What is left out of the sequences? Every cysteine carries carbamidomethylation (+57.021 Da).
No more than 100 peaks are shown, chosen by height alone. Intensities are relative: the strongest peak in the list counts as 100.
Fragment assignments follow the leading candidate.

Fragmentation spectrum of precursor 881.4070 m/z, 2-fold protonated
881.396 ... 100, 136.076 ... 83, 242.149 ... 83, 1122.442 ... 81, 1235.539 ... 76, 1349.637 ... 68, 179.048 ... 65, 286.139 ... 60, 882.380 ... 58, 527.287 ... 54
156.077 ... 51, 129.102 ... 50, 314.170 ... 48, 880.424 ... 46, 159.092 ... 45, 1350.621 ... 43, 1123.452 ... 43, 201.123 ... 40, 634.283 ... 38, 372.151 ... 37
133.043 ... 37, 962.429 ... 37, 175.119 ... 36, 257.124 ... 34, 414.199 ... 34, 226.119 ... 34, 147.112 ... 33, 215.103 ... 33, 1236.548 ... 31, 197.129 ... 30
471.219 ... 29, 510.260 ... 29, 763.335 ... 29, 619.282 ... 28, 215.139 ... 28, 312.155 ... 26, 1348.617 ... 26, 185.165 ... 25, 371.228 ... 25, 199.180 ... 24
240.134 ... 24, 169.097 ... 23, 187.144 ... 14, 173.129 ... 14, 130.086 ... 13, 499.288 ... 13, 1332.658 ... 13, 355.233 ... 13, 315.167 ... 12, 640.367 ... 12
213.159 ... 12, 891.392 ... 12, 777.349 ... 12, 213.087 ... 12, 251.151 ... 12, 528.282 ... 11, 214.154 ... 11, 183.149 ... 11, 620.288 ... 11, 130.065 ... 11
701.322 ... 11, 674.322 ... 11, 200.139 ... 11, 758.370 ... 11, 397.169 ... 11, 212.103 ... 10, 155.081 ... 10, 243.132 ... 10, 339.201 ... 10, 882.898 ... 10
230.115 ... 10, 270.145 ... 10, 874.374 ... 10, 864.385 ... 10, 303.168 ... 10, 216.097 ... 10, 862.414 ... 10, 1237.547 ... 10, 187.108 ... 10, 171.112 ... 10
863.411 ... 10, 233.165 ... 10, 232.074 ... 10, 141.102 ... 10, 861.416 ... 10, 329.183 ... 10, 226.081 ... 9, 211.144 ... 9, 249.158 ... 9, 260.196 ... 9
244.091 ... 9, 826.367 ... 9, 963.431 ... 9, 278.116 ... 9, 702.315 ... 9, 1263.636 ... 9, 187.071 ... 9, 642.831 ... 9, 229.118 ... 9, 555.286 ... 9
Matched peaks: 156.077: y1, 257.124: y2, 372.151: y3, 471.219: y4, 634.283: y5, 763.335: y6, 891.392: y7, 962.429: y8, 1122.442: y9, 1235.539: y10, 1348.617: y11, 286.139: b3, 414.199: b4, 527.287: b5, 640.367: b6, 397.169: b4-NH3, 510.260: b5-NH3, 499.288: a5, 355.233: internal IQL, 133.043: Imm-C(cam), 136.076: Imm-Y, 963.431: y8 M+1, 1123.452: y9 M+1, 1236.548: y10 M+1, 1237.547: y10 M+2
Ranking: {"GDIQLLCAQEYVDTH": 0.99}
Elemental formula: C75H116N20O27S
Theoretical neutral mass: 1760.8039 Da
Intensity explained: 36%
Organism: Giardia intestinalis
Precursor neutral mass: 1760.799 Da
Stretches of unproven order: G1-I3

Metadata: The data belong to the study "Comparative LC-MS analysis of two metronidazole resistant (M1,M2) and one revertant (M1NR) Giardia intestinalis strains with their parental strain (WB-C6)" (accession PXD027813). The sample analysed here came from Giardia lamblia ATCC 50803. Proteomic comparison of two UV-mutagenesis-derived, in vitro selected metronidazole-resistant Giardia intestinalis lines (M1, M2) and a spontaneous sensitive revertant (M1NR) with their parental line WB-C6, to find changes underlying metronidazole resistance. Four replicates per line were grown without metronidazole; M1 was also grown with 20 µM metronidazole. The sample was digested using trypsin. Acquired on Q Exactive Plus with HCD.